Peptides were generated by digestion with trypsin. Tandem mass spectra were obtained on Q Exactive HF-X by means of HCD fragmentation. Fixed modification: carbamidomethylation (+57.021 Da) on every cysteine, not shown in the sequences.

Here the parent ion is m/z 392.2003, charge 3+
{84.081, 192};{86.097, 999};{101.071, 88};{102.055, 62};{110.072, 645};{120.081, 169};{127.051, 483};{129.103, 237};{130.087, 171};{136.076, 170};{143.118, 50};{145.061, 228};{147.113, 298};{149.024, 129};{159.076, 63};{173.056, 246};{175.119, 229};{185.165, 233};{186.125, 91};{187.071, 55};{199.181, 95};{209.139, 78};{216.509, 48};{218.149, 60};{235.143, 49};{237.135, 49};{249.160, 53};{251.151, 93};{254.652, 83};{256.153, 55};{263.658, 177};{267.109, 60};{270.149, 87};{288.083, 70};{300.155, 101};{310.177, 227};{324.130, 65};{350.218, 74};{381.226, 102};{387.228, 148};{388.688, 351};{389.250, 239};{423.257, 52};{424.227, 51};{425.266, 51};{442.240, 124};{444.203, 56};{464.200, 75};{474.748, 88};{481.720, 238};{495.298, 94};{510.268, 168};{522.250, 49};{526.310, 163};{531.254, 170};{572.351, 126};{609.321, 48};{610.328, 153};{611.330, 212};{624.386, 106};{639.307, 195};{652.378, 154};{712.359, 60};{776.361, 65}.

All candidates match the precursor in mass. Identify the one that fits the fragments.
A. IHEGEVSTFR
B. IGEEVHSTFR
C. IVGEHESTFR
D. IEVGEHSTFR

C, that is, IVGEHESTFR. b and y ions matched to peaks: 4 for A, 4 for B, 7 for C and 5 for D.

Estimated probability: 0.99
Assigned peaks:
y1 175.119
y4 510.268
y5 639.307
y6 776.361
y6²⁺ 388.688
y8²⁺ 481.720
y9²⁺ 531.254
y7-H2O²⁺ 444.203
y9-H2O²⁺ 522.250
a2 185.165
GEH internal 324.130
L/I immonium 86.097
E immonium 102.055
H immonium 110.072
F immonium 120.081